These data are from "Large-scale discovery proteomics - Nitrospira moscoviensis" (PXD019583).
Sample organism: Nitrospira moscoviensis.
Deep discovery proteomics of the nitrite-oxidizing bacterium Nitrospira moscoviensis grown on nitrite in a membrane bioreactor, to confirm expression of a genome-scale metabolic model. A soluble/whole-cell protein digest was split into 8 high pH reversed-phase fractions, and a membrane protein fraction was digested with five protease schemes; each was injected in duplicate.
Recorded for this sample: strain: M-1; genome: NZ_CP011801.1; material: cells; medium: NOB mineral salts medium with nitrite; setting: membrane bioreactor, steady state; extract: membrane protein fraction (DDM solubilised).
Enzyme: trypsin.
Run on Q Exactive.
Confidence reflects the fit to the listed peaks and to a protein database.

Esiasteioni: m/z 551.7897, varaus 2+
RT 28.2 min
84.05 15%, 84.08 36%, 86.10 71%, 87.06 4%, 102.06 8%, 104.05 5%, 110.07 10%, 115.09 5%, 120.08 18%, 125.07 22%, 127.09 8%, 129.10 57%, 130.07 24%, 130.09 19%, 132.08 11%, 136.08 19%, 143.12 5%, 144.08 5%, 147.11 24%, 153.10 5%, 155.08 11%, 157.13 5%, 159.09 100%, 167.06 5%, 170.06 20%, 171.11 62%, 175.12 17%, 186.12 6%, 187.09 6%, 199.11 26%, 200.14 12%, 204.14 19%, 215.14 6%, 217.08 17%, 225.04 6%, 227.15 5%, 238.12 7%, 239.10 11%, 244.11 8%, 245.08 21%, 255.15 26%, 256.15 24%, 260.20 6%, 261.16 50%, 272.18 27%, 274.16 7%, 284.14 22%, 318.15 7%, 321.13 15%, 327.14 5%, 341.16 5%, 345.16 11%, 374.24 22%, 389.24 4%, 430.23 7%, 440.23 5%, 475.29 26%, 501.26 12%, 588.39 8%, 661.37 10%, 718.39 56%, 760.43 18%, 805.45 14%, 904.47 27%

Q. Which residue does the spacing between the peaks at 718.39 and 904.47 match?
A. They sit 186.08 apart, and that matches tryptophan (W) (residue mass 186.08).

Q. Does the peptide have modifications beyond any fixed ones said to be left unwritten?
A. Modifications to report: none.

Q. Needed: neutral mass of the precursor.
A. M = (m/z − 1.00728) × 2 = 1101.565 Da.

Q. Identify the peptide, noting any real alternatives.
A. TPWGWTIGGK
How sure: 0.99

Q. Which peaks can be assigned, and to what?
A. {"K-17 immonium": 84.08, "L/I immonium": 86.10, "y1-18": 129.10, "y1-17": 130.09, "y1": 147.11, "W immonium": 159.09, "a2": 171.11, "y2-18": 186.12, "b2": 199.11, "y2": 204.14, "int(TI)": 215.14, "int(WG)": 244.11, "int(PW-28)": 256.15, "y3": 261.16, "int(PW)": 284.14, "int(GWT-18)": 327.14, "int(PWG)": 341.16, "int(GWT)": 345.16, "y4": 374.24, "y5": 475.29, "y9^2": 501.26, "y6": 661.37, "y7": 718.39, "y8": 904.47}

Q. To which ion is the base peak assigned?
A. The peak at m/z 159.09 is assigned to W immonium, which represents the immonium ion of tryptophan.

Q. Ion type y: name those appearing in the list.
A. y1, y2, y3, y4, y5, y6, y7, y8 and y9.

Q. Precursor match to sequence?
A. The computed m/z is 551.7876; the error is therefore +3.7 ppm.